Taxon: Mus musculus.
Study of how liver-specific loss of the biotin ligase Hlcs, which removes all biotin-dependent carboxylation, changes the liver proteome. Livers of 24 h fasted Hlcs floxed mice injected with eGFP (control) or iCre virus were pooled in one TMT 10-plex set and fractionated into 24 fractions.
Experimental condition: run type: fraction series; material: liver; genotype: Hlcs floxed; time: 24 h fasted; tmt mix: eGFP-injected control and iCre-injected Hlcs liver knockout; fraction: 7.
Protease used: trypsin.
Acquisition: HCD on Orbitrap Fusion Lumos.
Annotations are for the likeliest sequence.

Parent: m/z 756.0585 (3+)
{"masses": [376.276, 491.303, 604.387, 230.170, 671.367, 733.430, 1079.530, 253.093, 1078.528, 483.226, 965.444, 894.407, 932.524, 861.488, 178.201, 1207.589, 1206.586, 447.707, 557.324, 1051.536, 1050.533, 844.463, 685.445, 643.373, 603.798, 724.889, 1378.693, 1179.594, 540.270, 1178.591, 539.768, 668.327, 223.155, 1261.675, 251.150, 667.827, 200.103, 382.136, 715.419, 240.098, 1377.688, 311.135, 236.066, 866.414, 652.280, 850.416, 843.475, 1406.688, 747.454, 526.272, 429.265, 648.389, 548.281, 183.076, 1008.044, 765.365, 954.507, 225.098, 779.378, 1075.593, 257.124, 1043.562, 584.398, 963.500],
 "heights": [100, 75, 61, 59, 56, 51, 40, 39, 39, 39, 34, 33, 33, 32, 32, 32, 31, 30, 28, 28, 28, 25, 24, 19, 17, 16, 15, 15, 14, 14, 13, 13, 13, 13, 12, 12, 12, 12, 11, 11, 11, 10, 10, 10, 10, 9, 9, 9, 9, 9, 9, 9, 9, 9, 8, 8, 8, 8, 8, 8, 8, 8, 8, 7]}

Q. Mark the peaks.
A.
376.276	y1
491.303	y2
604.387	y3
733.430	y4
861.488	y5
932.524	y6
253.093	b2
382.136	b3
652.280	b5
765.365	b6
894.407	b7
447.707	b7^2
965.444	b8
483.226	b8^2
1078.528	b9
539.768	b9^2
1206.586	b10
603.798	b10^2
667.827	b11^2
715.419	y4-H2O
843.475	y5-H2O
844.463	y5-NH3
1043.562	y7-NH3
225.098	a2
866.414	a7
1050.533	a9
1178.591	a10
200.103	QA internal
257.124	QQ internal
230.170	cleaved tag
540.270	b9^2 iso1
668.327	b11^2 iso1
1051.536	a9 iso1
1079.530	b9 iso1
1179.594	a10 iso1
1207.589	b10 iso1

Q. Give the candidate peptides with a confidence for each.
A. DHENRLEALQQAQEIDK[TMT6plex], high

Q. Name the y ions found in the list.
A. y1, y2, y3, y4, y5 and y6.

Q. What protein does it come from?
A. Ribosome quality control complex subunit NEMF (Nemf, Q8CCP0), residues 329 to 345.

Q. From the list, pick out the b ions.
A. b2, b3, b5, b6, b7, b8, b9, b10 and b11.